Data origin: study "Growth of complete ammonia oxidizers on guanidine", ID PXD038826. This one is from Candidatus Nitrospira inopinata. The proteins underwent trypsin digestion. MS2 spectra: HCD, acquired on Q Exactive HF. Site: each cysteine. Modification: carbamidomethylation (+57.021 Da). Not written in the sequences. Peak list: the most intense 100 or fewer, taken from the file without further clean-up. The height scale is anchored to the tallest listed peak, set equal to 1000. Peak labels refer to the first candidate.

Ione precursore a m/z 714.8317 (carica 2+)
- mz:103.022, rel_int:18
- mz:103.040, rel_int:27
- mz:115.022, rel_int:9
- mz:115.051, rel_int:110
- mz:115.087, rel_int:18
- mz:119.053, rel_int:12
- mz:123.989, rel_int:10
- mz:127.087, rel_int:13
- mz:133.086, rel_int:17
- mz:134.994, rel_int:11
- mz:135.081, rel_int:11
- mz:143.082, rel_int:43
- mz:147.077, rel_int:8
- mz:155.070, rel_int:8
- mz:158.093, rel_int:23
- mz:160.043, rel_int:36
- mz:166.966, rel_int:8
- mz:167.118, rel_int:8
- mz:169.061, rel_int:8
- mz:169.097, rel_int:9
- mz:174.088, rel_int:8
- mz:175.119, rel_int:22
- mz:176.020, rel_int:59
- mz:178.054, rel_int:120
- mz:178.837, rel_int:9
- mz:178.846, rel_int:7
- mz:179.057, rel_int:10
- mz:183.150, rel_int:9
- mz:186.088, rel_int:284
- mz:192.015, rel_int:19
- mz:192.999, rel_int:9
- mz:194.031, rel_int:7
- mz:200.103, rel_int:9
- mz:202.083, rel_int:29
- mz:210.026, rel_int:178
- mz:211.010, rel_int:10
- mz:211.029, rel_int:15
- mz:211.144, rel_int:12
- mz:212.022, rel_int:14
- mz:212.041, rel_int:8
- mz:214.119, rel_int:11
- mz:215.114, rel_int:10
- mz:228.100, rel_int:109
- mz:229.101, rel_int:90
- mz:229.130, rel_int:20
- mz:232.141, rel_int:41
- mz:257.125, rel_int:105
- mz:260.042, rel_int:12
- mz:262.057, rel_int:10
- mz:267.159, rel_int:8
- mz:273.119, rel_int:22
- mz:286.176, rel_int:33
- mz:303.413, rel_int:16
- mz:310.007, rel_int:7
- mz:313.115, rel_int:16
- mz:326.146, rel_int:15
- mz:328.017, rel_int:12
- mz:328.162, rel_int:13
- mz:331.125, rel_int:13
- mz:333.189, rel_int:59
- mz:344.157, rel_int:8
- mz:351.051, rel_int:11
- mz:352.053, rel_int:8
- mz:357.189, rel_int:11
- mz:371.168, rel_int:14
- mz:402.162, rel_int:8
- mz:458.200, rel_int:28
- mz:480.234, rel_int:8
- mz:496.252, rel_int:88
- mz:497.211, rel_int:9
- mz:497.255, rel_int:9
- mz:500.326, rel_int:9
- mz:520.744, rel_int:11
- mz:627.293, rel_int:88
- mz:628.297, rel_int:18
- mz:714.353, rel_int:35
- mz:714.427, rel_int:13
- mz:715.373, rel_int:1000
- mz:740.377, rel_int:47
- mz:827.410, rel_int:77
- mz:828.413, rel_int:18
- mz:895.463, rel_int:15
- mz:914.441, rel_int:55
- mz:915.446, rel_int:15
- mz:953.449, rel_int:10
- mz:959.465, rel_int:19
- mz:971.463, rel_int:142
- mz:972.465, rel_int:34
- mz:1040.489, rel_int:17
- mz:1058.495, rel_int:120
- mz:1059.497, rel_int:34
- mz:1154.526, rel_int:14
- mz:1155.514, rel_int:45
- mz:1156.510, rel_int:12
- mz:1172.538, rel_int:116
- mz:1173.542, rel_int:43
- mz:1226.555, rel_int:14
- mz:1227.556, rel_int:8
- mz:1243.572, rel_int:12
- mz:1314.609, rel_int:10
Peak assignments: y(1) +R at 175.119, y(2) +G at 232.141, y(3) +T at 333.189, y(4) +Y at 496.252, y(5) +M at 627.293, y(6) +L at 740.377, y(7) +S at 827.410, y(8) +S at 914.441, y(9) +G at 971.463, y(10) +S at 1058.495, y(11) +N at 1172.538, y(12) +A at 1243.572, y(13) +A at 1314.609, b(1) +(carb)-A at 115.051, b(2) +A at 186.088, b(3) +A at 257.125, b(4) +N at 371.168, b(5) +S at 458.200, y(2)-NH3 at 215.114, y(9)-H2O at 953.449, y(10)-H2O at 1040.489, y(10)-H2O(2+) at 520.744, y(11)-H2O at 1154.526, y(11)-NH3 at 1155.514, y(12)-NH3 at 1226.555, b(6)-H2O at 497.211, a(2) at 158.093, a(3) at 229.130, int AA-CO at 115.087, int AA at 143.082, int NS-CO at 174.088, int NS at 202.083, int ANS at 273.119, int AANS at 344.157, y(4)+i at 497.255, y(5)+i at 628.297, y(7)+i at 828.413, y(8)+i at 915.446, y(9)+i at 972.465, y(10)+i at 1059.497, y(11)-NH3+i at 1156.510, y(11)+i at 1173.542, y(12)-NH3+i at 1227.556
Proposed peptide: (carb)-AAANSGSSLMYTGR - strong
Modifications: carbamylation on the N-terminus | Theoretical neutral mass: 1427.6463 Da | Share of listed intensity explained: 46% | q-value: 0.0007 | Observed mass: 1427.649 Da | Residues whose order the peaks leave open: none